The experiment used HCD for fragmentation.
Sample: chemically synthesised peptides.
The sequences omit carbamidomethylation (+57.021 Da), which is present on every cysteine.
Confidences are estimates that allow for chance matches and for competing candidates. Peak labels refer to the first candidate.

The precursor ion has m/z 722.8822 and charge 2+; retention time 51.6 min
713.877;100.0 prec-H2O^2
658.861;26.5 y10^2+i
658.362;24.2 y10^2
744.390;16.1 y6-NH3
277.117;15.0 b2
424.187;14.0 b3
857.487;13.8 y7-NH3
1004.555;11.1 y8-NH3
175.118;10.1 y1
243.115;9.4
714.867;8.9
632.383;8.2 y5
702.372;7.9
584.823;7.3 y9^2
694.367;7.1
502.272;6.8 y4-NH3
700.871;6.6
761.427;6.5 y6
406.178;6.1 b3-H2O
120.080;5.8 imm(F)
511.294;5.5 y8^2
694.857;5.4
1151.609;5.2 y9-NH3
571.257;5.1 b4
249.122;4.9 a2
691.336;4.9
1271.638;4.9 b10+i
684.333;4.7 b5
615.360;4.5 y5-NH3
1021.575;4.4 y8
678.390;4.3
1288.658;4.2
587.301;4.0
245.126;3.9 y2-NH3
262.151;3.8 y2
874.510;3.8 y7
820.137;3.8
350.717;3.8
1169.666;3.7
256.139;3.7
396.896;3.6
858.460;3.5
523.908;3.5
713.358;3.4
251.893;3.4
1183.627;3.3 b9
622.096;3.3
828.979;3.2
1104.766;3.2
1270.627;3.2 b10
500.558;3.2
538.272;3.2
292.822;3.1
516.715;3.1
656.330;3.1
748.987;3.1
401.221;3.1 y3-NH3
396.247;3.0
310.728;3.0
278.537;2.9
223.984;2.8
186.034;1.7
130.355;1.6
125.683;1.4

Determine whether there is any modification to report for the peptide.
Negative.

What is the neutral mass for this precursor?
The expression (m/z − 1.00728) × 2 evaluates to 1443.750 Da.

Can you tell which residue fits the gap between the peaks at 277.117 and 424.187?
For a gap of 147.070, the match is phenylalanine (F), with residue mass 147.068.

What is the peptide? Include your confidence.
- EFFFLELTRSR [99%]